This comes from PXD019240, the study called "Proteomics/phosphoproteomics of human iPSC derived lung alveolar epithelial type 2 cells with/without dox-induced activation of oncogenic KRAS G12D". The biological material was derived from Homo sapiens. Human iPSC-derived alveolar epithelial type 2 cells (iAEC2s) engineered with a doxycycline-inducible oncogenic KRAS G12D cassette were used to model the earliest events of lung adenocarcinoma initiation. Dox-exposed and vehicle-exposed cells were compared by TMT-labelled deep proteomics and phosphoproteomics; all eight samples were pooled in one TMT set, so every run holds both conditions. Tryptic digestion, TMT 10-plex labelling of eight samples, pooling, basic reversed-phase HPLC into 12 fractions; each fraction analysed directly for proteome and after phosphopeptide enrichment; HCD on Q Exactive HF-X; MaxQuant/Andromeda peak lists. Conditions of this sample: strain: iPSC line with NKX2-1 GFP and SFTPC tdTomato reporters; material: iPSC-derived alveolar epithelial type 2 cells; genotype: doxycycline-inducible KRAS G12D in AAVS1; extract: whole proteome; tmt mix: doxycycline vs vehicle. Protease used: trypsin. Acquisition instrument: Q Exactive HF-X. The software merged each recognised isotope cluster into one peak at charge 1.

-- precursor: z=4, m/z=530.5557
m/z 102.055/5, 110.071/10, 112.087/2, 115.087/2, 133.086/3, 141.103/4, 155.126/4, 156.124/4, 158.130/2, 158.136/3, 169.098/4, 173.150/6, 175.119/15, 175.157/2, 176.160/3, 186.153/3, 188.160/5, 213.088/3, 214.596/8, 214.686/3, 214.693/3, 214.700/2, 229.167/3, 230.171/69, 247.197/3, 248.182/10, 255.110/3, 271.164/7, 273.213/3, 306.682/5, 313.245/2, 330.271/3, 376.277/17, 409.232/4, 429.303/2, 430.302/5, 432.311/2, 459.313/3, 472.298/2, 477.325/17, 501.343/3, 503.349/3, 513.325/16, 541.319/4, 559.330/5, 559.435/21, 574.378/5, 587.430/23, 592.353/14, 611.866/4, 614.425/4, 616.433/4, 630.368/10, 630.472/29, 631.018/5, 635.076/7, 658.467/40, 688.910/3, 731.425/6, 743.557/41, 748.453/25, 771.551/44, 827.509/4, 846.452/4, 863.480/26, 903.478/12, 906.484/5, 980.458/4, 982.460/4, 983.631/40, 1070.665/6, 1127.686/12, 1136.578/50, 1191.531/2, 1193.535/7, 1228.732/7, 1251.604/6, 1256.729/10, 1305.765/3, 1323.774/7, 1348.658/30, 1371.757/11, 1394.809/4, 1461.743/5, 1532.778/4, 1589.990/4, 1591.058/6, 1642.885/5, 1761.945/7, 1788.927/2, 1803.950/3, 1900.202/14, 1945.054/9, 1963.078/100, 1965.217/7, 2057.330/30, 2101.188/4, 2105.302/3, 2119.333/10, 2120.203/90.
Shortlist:
#1 [TMT6plex]-K[TMT6plex]ALPDSGEDRDTK[TMT6plex] (0.99)
Modified residues: a TMT 6/10/11-plex tag on the N-terminus, a TMT 6/10/11-plex tag on K1 and a TMT 6/10/11-plex tag on K13 | Formula: C82[13C]12H158N21[15N]3O30 | Matched intensity: 51% | Backbone bonds with an ion: 12 of 12 | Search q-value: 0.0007 | From protein: Striatin (STRN, O43815) | Protein's organism: Homo sapiens | Order not fixed by the main ion series: none
Marked peaks:
m/z 376.277: y1
m/z 477.325: y2
m/z 592.353: y3
m/z 748.453: y4
m/z 863.480: y5
m/z 1136.578: y8
m/z 1251.604: y9
m/z 1348.658: y10
m/z 1461.743: y11
m/z 1532.778: y12
m/z 587.430: b1
m/z 658.467: b2
m/z 771.551: b3
m/z 983.631: b5
m/z 1070.665: b6
m/z 1127.686: b7
m/z 1256.729: b8
m/z 1371.757: b9
m/z 1642.885: b11
m/z 459.313: y2-H2O
m/z 731.425: y4-NH3
m/z 846.452: y5-NH3
m/z 559.435: a1
m/z 630.472: a2
m/z 743.557: a3
m/z 1228.732: a8
m/z 213.088: internal PD
m/z 102.055: imm E
m/z 112.087: imm R-NH3
m/z 230.171: cleaved tag